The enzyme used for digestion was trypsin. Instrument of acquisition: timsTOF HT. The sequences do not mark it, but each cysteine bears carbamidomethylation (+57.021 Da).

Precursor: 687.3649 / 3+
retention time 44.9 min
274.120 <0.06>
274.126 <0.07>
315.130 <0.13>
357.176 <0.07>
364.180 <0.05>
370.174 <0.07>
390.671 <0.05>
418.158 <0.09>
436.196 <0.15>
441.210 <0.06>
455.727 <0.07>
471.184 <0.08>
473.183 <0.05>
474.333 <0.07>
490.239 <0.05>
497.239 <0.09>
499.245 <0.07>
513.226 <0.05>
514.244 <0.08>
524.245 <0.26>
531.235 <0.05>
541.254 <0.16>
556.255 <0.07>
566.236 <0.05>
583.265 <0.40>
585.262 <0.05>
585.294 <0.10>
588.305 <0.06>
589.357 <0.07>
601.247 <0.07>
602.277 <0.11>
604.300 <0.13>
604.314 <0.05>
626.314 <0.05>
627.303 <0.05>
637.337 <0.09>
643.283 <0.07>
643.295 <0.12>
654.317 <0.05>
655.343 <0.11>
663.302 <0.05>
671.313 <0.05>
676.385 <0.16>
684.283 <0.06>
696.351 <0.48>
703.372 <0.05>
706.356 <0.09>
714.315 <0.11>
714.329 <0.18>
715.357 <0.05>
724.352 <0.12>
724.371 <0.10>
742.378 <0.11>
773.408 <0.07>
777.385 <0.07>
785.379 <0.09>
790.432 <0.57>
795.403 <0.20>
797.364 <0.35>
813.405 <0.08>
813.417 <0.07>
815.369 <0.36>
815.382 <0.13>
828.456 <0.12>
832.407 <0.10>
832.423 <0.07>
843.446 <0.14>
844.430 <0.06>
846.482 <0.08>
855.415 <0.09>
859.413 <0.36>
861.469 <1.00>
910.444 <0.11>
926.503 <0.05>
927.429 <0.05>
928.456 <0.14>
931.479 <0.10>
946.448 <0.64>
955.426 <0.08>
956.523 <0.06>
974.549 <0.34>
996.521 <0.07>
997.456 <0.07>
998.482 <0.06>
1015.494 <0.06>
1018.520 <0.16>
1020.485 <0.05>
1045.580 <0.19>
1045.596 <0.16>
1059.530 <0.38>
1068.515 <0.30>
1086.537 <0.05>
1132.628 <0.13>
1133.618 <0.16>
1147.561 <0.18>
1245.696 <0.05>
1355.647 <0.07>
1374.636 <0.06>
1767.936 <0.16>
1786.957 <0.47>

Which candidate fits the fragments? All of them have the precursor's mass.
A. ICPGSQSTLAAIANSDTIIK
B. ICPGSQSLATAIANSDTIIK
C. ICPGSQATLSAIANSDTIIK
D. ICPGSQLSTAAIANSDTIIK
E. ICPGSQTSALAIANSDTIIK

The answer is ICPGSQATLSAIANSDTIIK, option C. b and y ions with a match: 12 for A, 12 for B, 17 for C, 12 for D and 12 for E.

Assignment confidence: very strong, 99%
Fragment annotation: b2 (274.12), PGSQ internal (370.17), NSDT internal (418.16), PGSQA internal (441.21), y4 (474.33), y5 (589.36), b6 (643.28), y6 (676.39), b7 (714.33), y7-NH3 (773.41), y7 (790.43), b8-H2O (797.36), b8 (815.37), y8-H2O (843.45), y8-NH3 (844.43), y8 (861.47), b9-H2O (910.44), b9 (928.46), y9-H2O (956.52), y9 (974.55), b10 (1015.49), y10 (1045.60), b11-H2O (1068.52), b11 (1086.54), y11 (1132.63), y12 (1245.70), y18 (1786.96)
Likely co-fragmented peptide: NIESVEVIDGSGR/2 at m/z 687.84, with b3 (357.18), y7 (703.37), y8 (832.42), y10 (1018.52), y11 (1147.56)